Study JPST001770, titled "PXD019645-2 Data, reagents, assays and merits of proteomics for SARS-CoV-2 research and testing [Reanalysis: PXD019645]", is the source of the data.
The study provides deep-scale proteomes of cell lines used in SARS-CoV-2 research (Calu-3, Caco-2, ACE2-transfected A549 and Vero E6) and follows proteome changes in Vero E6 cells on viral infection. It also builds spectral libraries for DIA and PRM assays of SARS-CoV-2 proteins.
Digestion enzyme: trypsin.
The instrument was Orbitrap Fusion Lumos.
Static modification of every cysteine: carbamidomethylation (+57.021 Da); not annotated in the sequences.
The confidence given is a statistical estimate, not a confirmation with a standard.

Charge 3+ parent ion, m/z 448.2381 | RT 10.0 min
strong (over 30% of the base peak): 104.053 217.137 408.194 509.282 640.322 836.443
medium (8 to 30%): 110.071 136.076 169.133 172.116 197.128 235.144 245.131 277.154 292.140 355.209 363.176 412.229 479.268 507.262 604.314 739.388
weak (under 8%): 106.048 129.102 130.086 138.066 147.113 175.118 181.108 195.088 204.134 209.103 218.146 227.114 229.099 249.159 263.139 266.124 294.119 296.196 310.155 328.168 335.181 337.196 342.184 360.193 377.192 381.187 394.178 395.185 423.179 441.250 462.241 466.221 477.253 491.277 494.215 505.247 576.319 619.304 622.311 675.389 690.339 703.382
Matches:
1. MLYVPVMPGHAK | very high, 99%
Modified residues: none | Chemical formula: C62H99N15O14S2 | Monoisotopic mass: 1341.6937 Da | Intensity explained: 86% | Backbone bonds with an ion: 10 of 11 | Stretches of unproven order: M1-L2
Peak identities: y1 at 147.113, y2 at 218.146, y3 at 355.209, y4 at 412.229, y5 at 509.282, y6 at 640.322, y7 at 739.388, y8 at 836.443, b2 at 245.131, b3 at 408.194, b4 at 507.262, b5 at 604.314, b6 at 703.382, y1-18 at 129.102, y1-17 at 130.086, y3-18 at 337.196, a2 at 217.137, a4 at 479.268, a5 at 576.319, a6 at 675.389, internal-VP-28 at 169.133, internal-HA-28 at 181.108, internal-GH at 195.088, internal-VP at 197.128, internal-HA at 209.103, internal-MP at 229.099, internal-YV-28 at 235.144, internal-LY-28 at 249.159, internal-YV at 263.139, internal-GHA at 266.124, internal-LY at 277.154, internal-PGH at 292.140, internal-VPV at 296.196, internal-PVM at 328.168, internal-YVP at 360.193, internal-PGHA at 363.176, internal-MPGH at 423.179, internal-PVMPGH at 619.304, immonium M at 104.053, immonium H at 110.071, immonium Y at 136.076